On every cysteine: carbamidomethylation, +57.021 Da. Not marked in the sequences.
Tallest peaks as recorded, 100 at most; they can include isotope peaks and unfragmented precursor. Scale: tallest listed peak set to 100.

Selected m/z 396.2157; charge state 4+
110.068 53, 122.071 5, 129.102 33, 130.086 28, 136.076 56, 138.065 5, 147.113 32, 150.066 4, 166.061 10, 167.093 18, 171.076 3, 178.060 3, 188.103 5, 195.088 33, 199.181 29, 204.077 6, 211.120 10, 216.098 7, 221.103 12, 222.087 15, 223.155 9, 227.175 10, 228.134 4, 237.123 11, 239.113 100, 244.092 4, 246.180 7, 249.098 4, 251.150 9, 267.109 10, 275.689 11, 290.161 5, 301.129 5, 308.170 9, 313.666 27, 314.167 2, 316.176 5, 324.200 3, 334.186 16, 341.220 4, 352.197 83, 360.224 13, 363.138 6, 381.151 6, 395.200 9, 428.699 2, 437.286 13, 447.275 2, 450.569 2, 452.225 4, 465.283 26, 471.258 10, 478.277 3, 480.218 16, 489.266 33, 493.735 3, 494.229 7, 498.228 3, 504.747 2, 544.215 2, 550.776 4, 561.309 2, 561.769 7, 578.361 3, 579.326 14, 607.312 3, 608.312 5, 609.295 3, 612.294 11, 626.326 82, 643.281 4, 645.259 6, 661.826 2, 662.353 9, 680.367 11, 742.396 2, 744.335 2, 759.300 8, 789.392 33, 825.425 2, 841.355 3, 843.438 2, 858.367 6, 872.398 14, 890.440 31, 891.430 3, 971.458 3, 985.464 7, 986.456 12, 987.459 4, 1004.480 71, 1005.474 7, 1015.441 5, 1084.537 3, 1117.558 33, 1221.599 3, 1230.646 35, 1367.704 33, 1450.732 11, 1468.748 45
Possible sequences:
* LTHIINTYHENVK: 0.99
Precursor mass error: +1.6 ppm | Intensity explained: 74% | Cleavages seen: 12 of 12 | Protein: Glycerol-3-phosphate dehydrogenase [NAD(+)] (SMACR_01427, A0A8S8ZVL7) | Observed mass: 1580.834 Da
Labelled peaks:
y1-H2O	129.102
y1-NH3	130.086
Imm-Y	136.076
y1	147.113
NT-CO internal	188.103
II-CO internal	199.181
TH-CO internal	211.120
NT internal	216.098
TH-H2O internal	221.103
HI-CO internal	223.155
II internal	227.175
IN internal	228.134
TH internal	239.113
EN internal	244.092
y2	246.180
HE-H2O internal	249.098
HI internal	251.150
HE internal	267.109
YH internal	301.129
y5²⁺	313.666
y5²⁺ iso1	314.167
a3	324.200
b3-H2O	334.186
IIN internal	341.220
b3	352.197
y3	360.224
HEN-H2O internal	363.138
HEN internal	381.151
a4	437.286
b4-H2O	447.275
b4	465.283
y4-H2O	471.258
HIIN internal	478.277
HENV internal	480.218
y4	489.266
y8-H2O²⁺	493.735
y8-NH3²⁺	494.229
YHEN internal	544.215
y9-NH3²⁺	550.776
b5	578.361
y10-NH3²⁺	607.312
y5-H2O	608.312
y5-NH3	609.295
y5	626.326
y6	789.392
y7	890.440
y8	1004.480
y9	1117.558
y10	1230.646
y11	1367.704
y12-H2O	1450.732
y12	1468.748

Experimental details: Sample from Sordaria macrospora. Experimental condition: strain: R19027 (wild type); genotype: wild type; genome: PRJNA391581; material: mycelium; time: 7 days; medium: BMM liquid medium; method: trypsin digestion, pH 8. The protease here was trypsin.